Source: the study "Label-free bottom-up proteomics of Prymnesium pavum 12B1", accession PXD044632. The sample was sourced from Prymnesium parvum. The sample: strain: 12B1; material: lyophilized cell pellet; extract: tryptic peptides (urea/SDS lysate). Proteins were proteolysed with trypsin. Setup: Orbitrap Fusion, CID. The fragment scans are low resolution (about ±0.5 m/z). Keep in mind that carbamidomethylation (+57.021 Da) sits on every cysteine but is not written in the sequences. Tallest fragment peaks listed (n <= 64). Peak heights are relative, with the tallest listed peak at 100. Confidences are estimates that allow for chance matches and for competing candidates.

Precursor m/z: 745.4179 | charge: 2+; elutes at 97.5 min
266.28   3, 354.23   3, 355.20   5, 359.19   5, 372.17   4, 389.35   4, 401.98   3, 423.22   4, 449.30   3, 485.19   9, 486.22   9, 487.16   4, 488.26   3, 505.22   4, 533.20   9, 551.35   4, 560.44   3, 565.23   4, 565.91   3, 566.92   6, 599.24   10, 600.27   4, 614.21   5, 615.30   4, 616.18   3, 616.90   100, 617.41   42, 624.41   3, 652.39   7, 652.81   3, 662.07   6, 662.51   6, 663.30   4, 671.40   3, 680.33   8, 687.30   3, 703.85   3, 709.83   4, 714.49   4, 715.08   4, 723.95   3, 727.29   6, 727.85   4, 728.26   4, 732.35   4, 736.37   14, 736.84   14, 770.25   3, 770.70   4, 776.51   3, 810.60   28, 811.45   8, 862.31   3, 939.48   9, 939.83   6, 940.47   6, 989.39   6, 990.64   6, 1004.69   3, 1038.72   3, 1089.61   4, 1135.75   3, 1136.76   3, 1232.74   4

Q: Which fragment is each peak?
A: 359.19 is y3+ | 810.60 is y7+ | 939.48 is y8+ | 1038.72 is y9+ | 1135.75 is y10+ | 1232.74 is y11+ | 616.90 is y11++ | 355.20 is b4+ | 551.35 is b6+ | 680.33 is b7+ | 533.20 is b6-H2O+ | 736.37 is parent-H2O++ | 811.45 is y7+ isotope

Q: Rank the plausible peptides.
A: EGAPPVEPLLQLAR
Confidence: confident

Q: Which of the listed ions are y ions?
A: y3, y7, y8, y9, y10 and y11.

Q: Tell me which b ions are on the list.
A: b4, b6 and b7.